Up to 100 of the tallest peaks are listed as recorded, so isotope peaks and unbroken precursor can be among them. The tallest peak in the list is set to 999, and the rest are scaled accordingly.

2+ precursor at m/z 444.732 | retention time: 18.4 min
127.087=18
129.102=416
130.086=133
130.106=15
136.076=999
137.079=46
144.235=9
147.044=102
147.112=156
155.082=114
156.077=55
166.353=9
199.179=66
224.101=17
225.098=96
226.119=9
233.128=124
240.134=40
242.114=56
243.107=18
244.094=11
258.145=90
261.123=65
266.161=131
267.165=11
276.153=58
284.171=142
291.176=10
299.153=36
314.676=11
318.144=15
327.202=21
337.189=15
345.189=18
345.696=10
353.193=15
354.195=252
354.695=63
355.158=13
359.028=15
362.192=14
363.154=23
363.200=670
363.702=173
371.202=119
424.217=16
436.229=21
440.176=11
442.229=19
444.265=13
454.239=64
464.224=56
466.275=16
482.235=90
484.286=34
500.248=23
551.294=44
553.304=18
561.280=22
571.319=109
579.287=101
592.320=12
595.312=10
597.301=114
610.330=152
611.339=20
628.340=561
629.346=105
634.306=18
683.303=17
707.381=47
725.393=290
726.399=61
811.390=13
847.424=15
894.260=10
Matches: {"YPGSLSHK": "99%"}
PTMs: none
Elemental formula: C40H61N11O12
Monoisotopic mass: 887.4501 Da
Intensity explained: 84%
Backbone bonds with an ion: 7 of 7
Organism: Plasmodium falciparum
Measured neutral mass: 887.449 Da
Order taken from the database: none
Ion assignments:
127.087	internal-PG-CO
129.102	y1-H2O
130.086	y1-NH3
130.106	y1-H2O 13C
136.076	imm(Y)
137.079	imm(Y) 13C
147.112	y1
155.082	internal-PG
224.101	internal-PGS-H2O
225.098	internal-SH
233.128	a2
240.134	internal-GSL-H2O
242.114	internal-PGS
258.145	internal-GSL
261.123	b2
266.161	y2-H2O
267.165	y2-H2O 13C
284.171	y2
314.676	y6++
318.144	b3
353.193	y3-H2O
354.195	y7-H2O++
354.695	y7-H2O++ 13C
363.200	y7++
363.702	y7++ 13C
371.202	y3
442.229	internal-PGSLS
466.275	y4-H2O
484.286	y4
500.248	b5-H2O
553.304	y5-H2O
571.319	y5
579.287	internal-PGSLSH
610.330	y6-H2O
611.339	y6-H2O 13C
628.340	y6
629.346	y6 13C
707.381	y7-H2O
725.393	y7
726.399	y7 13C

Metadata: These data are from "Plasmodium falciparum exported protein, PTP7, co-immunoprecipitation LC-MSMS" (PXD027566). Taxon: Plasmodium falciparum 3D7. Conditions of this sample: material: infected red blood cells, mid-trophozoite stage; genotype: PTP7-GFP endogenous tag; treatment: GFP-Trap pull-down of PTP7-GFP; time: mid-trophozoite stage; medium: RPMI 1640 with human serum and AlbuMAX II, human red blood cells; extract: co-immunoprecipitation eluate (GFP-Trap). The digest was prepared with trypsin. The peptides were measured on Q Exactive HF.